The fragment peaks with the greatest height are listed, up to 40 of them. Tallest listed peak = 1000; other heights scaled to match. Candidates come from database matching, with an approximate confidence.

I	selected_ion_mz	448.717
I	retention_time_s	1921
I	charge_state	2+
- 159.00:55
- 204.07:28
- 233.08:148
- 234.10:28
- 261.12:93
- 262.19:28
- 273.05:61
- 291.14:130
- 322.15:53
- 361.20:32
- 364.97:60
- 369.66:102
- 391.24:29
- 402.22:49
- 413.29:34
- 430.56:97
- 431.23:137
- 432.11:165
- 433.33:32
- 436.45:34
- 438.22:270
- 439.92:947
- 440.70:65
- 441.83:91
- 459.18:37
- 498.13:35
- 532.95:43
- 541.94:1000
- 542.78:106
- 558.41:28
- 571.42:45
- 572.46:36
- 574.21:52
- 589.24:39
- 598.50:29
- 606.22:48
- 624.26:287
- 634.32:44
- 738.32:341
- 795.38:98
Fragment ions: 204.07 = y(2) +GK; 291.14 = y(3) +S; 438.22 = y(4) +F; 624.26 = y(5) +W; 738.32 = y(6) +N; 369.66 = y(6) 2+; 795.38 = y(7) +G; 273.05 = b(3) +TGN; 459.18 = b(4) +W; 589.24 = b(5)-NH3; 439.92 = parent-H2O 2+
Rank 1: TGNWFSGK - confident
Modified residues: none
Formula: C41H57N11O12
Explained intensity: 46%
Bond coverage: 6 of 7
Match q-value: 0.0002
Measured neutral mass: 895.419 Da
Residues whose order the peaks leave open: G7-K8

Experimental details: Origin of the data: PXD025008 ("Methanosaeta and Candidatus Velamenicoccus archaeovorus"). The enzyme used for digestion was trypsin. Setup: LTQ Orbitrap Velos, CID. The fragment scans are low resolution (about ±0.5 m/z).